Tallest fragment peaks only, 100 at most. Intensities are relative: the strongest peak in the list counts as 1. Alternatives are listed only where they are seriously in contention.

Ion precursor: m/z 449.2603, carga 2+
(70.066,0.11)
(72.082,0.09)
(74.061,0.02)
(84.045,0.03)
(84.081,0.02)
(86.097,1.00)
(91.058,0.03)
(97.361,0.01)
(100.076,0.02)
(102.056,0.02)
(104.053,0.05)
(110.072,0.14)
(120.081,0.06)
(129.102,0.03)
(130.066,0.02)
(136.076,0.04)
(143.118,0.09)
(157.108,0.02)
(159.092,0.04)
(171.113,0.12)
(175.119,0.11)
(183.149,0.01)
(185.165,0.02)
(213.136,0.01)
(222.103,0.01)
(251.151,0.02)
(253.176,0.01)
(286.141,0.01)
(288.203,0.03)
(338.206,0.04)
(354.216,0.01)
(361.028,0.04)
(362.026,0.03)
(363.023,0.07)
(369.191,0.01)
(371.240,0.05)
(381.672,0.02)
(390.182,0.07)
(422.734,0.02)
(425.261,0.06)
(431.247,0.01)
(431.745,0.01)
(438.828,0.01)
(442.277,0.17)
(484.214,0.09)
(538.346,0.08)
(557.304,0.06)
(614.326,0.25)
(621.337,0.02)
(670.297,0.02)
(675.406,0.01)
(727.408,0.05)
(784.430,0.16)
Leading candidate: LGLGDAPVR
Estimated confidence: 0.99
Elemental formula: C39H68N12O12 | Theoretical neutral mass: 896.5080 Da | Explained intensity: 64% | Backbone bonds with an ion: 7 of 8 | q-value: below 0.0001 | Taxon: Paracoccus denitrificans | Observed mass: 896.506 Da | Residues whose order the peaks leave open: P7-V8
Ions assigned: imm(L/I) at 86.097, y6 at 614.326, y4 at 442.277, y8 at 784.430, b2 at 171.113, imm(P) at 70.066, y1 at 175.119, imm(V) at 72.082, a2 at 143.118, y5 at 557.304, y7 at 727.408, y3 at 371.240, y1-H2O at 157.108, int(LGD) at 286.141, y3-NH3 at 354.216

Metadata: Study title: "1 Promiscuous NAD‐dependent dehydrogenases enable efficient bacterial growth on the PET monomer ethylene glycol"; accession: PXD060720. Origin (species): Paracoccus denitrificans SD1. For digestion, trypsin was used. Fragmentation: HCD; instrument: Orbitrap Exploris 480.